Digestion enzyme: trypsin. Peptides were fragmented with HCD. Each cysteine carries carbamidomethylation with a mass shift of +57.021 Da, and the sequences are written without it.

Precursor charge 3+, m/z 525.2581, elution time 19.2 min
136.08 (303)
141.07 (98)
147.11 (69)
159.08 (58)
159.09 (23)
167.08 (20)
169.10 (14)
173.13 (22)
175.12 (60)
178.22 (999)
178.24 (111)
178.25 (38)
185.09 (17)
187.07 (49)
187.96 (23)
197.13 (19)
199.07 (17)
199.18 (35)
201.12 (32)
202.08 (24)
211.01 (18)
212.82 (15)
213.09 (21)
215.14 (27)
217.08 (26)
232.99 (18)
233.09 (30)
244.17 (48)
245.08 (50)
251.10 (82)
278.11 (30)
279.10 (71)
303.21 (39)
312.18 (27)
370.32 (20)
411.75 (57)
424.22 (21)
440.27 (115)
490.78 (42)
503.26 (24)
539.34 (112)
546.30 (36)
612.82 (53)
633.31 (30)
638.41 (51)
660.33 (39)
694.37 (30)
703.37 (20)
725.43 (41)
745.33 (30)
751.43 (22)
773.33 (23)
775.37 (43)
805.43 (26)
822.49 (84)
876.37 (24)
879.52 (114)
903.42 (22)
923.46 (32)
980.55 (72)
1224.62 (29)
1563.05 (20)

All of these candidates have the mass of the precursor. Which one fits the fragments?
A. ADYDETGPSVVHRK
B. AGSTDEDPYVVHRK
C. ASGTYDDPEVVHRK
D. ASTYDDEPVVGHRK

Choice A, ADYDETGPSVVHRK.

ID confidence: 99%
Peak identities:
  136.08 immonium Y
  440.27 y3
  879.52 y8
  539.34 y4
  822.49 y7
  980.55 y9
  147.11 y1
  159.08 a2
  411.75 y7++
  612.82 y11++
  638.41 y5
  187.07 b2
  490.78 y9++
  725.43 y6
  303.21 y2
  546.30 y10-H2O++
  1224.62 y11